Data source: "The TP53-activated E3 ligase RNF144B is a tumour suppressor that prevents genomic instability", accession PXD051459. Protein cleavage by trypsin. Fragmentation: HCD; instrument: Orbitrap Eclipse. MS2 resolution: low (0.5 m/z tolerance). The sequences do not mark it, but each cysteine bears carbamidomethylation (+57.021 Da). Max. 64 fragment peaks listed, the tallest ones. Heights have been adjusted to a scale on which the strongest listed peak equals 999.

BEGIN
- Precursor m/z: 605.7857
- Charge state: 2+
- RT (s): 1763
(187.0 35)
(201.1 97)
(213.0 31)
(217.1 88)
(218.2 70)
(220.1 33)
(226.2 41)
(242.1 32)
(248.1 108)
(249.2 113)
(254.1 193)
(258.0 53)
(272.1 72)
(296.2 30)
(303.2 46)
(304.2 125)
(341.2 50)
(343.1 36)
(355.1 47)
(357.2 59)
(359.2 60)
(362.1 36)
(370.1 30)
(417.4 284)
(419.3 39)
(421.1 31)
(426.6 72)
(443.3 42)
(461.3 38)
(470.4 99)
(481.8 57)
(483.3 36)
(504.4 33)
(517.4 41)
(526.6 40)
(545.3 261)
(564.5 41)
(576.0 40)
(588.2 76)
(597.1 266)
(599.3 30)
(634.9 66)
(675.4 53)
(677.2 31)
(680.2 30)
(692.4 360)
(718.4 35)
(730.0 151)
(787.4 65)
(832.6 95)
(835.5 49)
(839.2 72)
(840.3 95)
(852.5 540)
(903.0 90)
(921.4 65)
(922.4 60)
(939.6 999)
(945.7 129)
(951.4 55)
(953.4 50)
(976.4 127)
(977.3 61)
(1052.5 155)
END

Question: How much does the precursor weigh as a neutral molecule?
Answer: In daltons, 1209.557, from (m/z − 1.00728) × 2.

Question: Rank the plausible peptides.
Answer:
- ASLSCFQNQR - 99%

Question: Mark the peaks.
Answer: y2 at 303.2, y3 at 417.4, y4 at 545.3, y5 at 692.4, y6 at 852.5, y7 at 939.6, y7++ at 470.4, y8 at 1052.5, b3 at 272.1, b4 at 359.2, y5-NH3 at 675.4, y6-NH3 at 835.5, y7-H2O at 921.4, b3-H2O at 254.1, b4-H2O at 341.2, precursor-H2O++ at 597.1

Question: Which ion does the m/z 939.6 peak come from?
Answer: m/z 939.6 is identified as y7, representing the last 7 residues (SCFQNQR), charge 1+.

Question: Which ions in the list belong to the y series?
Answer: y2, y3, y4, y5, y6, y7 and y8.

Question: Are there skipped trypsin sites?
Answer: No missed sites.

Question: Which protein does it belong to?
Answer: SWI/SNF-related matrix-associated actin-dependent regulator of chromatin subfamily A containing DEAD/H box 1 (Smarcad1, Q04692), residues 78 to 87.